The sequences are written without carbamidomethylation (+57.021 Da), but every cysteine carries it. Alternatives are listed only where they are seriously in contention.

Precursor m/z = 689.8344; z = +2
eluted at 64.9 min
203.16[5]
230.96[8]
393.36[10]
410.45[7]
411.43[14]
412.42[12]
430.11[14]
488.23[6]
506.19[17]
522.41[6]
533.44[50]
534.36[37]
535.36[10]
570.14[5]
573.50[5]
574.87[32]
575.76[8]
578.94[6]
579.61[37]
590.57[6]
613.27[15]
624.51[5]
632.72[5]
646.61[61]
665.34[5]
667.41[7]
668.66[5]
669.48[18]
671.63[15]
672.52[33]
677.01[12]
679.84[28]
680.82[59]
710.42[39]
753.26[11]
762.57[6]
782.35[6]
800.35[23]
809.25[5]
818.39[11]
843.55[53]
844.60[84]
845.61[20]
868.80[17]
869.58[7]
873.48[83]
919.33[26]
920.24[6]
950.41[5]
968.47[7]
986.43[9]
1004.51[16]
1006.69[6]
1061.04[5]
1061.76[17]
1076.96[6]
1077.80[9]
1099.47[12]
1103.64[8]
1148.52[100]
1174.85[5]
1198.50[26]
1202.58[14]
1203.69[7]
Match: MVSGMYMGELVR(+6.02), near certain
Monoisotopic mass: 1377.6550 Da
Precursor mass error: -0.6 ppm
Explained intensity: 38%
Bond coverage: 10 of 11
From protein: Hexokinase-1 (Hk1, P17710)
Species: Mus musculus
Residues the ladder does not order: S3-G4
Marked peaks:
  203.16 a2
  393.36 y3
  488.23 b5-H2O
  506.19 b5
  522.41 y4
  574.87 y10++
  624.51 y11++
  680.82 parent-H2O++
  710.42 y6
  782.35 b7-H2O
  800.35 b7
  873.48 y7
  968.47 b9-H2O
  986.43 b9
  1004.51 y8
  1099.47 b10
  1148.52 y10
  1198.50 b11

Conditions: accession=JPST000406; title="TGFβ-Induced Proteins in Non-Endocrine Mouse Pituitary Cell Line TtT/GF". Taxonomy: Mus musculus. The study asks which proteins are induced by TGFβ in the mouse pituitary cell line TtT/GF, which has folliculostellate and pericyte-like properties. SILAC was used: vehicle-treated cells in light medium were mixed with heavy-labelled cells treated with TGFβ or with the TGFβ receptor I inhibitor SB431542, in three experiments, with fractionated samples measured twice. Sample conditions: strain: TtT/GF; material: cultured cells; silac mix: vehicle (light) and SB431542 TGFβ receptor I inhibitor (heavy); fraction: fraction 9. Digestion protease: trypsin. The measurements were made on LTQ Orbitrap. The fragment scans are low resolution (about ±0.5 m/z).